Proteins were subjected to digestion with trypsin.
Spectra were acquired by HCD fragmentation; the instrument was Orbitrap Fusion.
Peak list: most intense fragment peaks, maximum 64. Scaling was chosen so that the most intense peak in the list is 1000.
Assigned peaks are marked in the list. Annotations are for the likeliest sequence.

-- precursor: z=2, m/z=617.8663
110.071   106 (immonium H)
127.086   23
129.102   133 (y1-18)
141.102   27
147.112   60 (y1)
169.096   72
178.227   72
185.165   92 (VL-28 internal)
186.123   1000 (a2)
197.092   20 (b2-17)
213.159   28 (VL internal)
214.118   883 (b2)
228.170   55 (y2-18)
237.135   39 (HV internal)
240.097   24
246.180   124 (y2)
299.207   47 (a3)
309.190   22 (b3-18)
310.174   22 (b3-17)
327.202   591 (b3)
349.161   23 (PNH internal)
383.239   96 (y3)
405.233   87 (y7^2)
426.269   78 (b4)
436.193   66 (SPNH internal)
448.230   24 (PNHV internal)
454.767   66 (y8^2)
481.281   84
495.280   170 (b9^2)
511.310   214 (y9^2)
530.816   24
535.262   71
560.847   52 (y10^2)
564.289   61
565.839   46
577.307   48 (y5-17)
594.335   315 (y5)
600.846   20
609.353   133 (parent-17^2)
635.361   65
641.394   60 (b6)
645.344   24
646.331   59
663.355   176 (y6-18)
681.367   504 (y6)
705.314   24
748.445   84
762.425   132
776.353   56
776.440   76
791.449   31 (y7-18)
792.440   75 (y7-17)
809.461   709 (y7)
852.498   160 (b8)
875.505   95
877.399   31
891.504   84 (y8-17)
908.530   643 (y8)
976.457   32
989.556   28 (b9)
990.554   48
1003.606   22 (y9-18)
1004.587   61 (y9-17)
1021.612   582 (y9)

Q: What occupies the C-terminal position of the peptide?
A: It is lysine (K).

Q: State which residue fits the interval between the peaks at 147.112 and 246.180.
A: The peaks are 99.068 apart, matching valine (V) with residue mass 99.068.

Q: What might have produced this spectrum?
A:
#1 NVLVKSPNHVK | 0.99

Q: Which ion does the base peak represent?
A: You are looking at a2 at m/z 186.123, which corresponds to the first 2 residues (NV), charge 1+, minus CO.

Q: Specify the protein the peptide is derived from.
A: Receptor tyrosine-protein kinase erbB-2 (ERBB2, P04626), residues 850 to 860 (other genes whose proteins hold it: 1).